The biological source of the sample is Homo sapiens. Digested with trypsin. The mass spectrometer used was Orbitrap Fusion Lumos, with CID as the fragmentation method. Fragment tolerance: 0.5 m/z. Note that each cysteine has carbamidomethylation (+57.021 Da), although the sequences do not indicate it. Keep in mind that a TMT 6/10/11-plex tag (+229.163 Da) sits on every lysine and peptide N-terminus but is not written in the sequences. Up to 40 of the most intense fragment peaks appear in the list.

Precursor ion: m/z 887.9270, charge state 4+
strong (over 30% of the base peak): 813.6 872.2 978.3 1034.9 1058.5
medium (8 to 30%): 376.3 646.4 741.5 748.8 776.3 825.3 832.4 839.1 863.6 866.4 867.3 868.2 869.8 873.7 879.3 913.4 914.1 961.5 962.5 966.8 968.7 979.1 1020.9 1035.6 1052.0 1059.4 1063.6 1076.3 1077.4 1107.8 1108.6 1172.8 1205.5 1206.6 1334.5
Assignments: y12²⁺ 813.6; y15²⁺ +ESI 978.3; y16²⁺ +I 1034.9; y17²⁺ +M[Oxidation] 1108.6; y18²⁺ +E 1172.8; y19³⁺ +E 825.3; y20³⁺ +D 863.6; b4 646.4; b6 +GE 832.4; b7 +E 961.5; b9 +DE 1205.5; b10 +E 1334.5; b11²⁺ +M[Oxidation] 741.5; b24³⁺ 1063.6; b8-H2O 1058.5; b8-H2O 13C 1059.4; b9 13C 1206.6
Proposed sequence: ATEDGEEDEEM[Oxidation]IESIENLEDLKGHSVR [almost certain, 99%]
Formula: C141[13C]8H240N36[15N]2O59S | Intensity explained: 51% | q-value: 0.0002 | Protein match: DNA replication licensing factor MCM2 (MCM2, P49736) | Residues: 157-183 | Taxon: Homo sapiens | Precursor neutral mass: 3547.679 Da | Stretches of unproven order: A1-D4, G5-E6, E13-I15, E16-H24, S25-R27